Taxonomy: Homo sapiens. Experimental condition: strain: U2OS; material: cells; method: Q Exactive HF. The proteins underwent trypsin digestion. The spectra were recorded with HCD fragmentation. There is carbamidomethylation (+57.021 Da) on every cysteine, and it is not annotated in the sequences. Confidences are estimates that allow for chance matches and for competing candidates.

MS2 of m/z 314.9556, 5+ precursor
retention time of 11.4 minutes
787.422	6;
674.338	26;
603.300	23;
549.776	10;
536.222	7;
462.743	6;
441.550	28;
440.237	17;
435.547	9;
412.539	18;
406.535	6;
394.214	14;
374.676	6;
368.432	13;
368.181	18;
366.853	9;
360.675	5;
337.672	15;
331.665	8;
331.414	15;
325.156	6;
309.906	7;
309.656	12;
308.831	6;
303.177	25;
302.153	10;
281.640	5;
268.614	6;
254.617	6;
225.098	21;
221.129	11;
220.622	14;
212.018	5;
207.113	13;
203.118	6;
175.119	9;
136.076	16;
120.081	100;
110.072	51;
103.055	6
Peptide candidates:
1) TFSHSSHLAYHQR [0.99]
Modified residues: none; Molecular formula: C69H99N23O20; Precursor mass error: -1.3 ppm; Explained intensity: 73%; Bond coverage: 10 of 12; Species: Homo sapiens; Observed mass: 1569.742 Da
Annotation:
H immonium	110.072
F immonium	120.081
Y immonium	136.076
y1	175.119
y3++	220.622
a2	221.129
internal SH	225.098
y4++	302.153
y2	303.177
y7+++	308.831
y5++	337.672
y9+++	366.853
y6++	394.214
y10+++	412.539
y3	440.237
y11+++	441.550
y7++	462.743
y9++	549.776
y4	603.300
y5	674.338
y6	787.422